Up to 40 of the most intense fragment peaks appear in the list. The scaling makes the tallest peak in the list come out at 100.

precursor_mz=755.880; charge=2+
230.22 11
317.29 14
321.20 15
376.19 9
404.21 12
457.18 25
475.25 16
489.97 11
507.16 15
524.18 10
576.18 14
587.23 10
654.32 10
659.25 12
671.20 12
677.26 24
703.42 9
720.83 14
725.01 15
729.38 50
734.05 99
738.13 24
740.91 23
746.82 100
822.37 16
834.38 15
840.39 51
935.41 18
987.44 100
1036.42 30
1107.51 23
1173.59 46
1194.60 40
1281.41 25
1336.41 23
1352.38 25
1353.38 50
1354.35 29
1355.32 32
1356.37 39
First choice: [TMT6plex]-SSATTYFWYR
Confidence in the match: firm
Runners-up: none in contention
Modifications: a TMT 6/10/11-plex tag on the N-terminus
Elemental formula: C69[13C]4H100N15[15N]O19
Monoisotopic mass: 1509.7455 Da
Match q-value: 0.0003
Taxon: Mus musculus
Residues whose order the peaks leave open: Y9-R10
Ions assigned:
230.22 11 unknown
317.29 14 b1
321.20 15 y2-NH3
376.19 9 a2
404.21 12 b2
457.18 25 b3-H2O
475.25 16 b3
489.97 11 unknown
507.16 15 y3-NH3
524.18 10 y3
576.18 14 b4
587.23 10 unknown
654.32 10 y4-NH3
659.25 12 b5-H2O
671.20 12 y4
677.26 24 b5
703.42 9 unknown
720.83 14 unknown
725.01 15 unknown
729.38 50 unknown
734.05 99 unknown
738.13 24 unknown
740.91 23 unknown
746.82 100 precursor-H2O++
822.37 16 b6-H2O
834.38 15 y5
840.39 51 b6
935.41 18 y6
987.44 100 b7
1036.42 30 y7
1107.51 23 y8
1173.59 46 b8
1194.60 40 y9
1281.41 25 unknown
1336.41 23 unknown
1352.38 25 unknown
1353.38 50 unknown
1354.35 29 unknown
1355.32 32 unknown
1356.37 39 unknown

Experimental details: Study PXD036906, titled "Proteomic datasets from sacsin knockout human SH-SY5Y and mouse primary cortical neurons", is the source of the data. Taxon: Mus musculus. Proteolysis was carried out with trypsin. Peptides were fragmented with CID. Fragments were measured at unit resolution, so match them within 0.5 m/z.